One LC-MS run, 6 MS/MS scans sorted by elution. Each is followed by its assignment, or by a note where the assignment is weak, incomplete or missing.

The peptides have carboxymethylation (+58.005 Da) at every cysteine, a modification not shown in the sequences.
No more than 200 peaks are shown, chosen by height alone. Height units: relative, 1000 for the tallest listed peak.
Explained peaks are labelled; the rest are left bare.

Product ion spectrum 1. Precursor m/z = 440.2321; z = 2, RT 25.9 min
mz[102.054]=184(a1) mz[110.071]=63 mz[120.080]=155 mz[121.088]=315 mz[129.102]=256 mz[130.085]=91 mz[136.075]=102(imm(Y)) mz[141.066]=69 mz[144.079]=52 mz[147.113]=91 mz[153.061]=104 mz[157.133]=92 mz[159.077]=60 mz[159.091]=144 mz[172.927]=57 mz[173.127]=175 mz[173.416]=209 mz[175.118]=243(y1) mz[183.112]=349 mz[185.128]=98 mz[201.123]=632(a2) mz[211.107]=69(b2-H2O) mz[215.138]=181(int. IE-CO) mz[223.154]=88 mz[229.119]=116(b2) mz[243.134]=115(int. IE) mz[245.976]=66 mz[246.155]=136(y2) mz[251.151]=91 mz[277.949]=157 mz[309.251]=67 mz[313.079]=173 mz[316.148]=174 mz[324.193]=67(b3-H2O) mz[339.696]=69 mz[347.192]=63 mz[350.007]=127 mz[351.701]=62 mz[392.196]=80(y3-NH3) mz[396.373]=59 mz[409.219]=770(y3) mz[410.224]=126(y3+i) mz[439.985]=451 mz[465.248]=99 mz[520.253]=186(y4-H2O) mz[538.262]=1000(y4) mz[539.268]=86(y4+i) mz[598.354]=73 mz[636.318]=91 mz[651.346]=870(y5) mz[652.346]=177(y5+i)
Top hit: EVIEYAR
Reliability: good
PTMs: none
Intensity explained: 55%
Bond coverage: 5 of 6
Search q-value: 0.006

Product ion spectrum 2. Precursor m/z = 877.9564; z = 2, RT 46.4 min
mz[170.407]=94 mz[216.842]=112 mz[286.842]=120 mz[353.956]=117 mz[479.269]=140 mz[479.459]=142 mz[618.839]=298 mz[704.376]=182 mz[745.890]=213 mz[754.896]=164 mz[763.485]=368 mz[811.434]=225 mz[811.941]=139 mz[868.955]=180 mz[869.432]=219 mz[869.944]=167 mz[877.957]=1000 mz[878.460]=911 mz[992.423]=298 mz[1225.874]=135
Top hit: unassigned

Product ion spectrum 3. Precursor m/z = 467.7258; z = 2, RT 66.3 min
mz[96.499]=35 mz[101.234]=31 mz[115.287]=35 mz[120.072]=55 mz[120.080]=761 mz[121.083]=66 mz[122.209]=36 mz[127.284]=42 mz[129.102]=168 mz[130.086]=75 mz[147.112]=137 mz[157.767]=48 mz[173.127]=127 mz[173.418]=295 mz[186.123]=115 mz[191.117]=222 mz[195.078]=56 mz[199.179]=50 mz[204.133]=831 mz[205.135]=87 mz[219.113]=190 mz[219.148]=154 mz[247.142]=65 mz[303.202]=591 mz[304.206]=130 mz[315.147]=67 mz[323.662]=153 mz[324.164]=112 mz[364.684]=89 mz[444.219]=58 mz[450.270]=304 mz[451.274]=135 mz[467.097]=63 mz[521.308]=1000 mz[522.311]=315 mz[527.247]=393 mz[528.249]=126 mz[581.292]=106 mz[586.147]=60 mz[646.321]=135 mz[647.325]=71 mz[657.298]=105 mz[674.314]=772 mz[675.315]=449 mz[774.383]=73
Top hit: no peptide assigned

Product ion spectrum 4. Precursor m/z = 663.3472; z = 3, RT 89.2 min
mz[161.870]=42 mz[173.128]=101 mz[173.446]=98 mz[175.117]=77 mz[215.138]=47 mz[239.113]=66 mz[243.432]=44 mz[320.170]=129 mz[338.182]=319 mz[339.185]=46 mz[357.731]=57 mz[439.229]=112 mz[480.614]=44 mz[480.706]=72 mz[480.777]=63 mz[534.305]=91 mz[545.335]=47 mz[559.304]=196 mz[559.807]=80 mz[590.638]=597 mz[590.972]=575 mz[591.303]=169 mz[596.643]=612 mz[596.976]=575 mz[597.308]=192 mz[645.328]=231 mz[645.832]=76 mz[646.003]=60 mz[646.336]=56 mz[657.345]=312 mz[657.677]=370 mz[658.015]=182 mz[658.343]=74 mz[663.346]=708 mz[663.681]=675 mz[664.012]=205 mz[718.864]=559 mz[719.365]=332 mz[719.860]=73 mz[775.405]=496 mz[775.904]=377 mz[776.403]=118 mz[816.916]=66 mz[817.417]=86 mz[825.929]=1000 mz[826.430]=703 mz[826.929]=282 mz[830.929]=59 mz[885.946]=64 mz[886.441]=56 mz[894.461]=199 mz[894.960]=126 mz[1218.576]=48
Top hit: unidentified

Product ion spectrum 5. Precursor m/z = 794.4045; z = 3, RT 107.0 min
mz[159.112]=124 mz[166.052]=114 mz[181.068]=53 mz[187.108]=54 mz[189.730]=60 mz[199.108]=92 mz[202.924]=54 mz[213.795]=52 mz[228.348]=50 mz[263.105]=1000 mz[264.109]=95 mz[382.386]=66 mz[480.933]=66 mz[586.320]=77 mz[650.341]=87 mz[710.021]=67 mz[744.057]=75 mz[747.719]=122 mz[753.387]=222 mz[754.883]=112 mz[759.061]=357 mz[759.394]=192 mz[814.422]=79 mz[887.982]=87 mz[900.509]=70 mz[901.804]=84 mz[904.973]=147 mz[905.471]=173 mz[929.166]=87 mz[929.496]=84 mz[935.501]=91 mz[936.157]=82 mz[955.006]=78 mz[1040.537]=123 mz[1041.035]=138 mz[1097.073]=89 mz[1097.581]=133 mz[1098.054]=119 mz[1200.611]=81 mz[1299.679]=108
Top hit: unidentified

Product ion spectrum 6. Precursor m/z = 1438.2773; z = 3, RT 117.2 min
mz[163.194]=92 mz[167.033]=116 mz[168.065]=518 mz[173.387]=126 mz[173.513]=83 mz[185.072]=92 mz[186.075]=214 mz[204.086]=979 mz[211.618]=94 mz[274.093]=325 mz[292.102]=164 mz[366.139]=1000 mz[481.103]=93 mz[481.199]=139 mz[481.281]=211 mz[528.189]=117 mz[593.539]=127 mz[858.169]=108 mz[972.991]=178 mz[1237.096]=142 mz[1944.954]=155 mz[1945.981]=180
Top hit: no confident match

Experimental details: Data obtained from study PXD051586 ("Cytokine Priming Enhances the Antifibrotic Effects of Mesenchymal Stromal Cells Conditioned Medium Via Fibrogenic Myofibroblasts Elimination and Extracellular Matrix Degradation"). Species: Homo sapiens. The study tests whether conditioned medium from human adipose-derived mesenchymal stromal cells promotes fibrosis resolution in vitro, and whether cytokine priming of the cells enhances this effect. The secreted proteome of resting and cytokine-primed stromal cell conditioned medium from four donors was profiled by label-free LC-MS/MS. Experimental condition: strain: adipose-derived mesenchymal stromal cells; material: conditioned medium; treatment: none (resting); extract: proteins retained on 3 kDa filter. Proteolysis: trypsin. Note that the instrument was Orbitrap Fusion.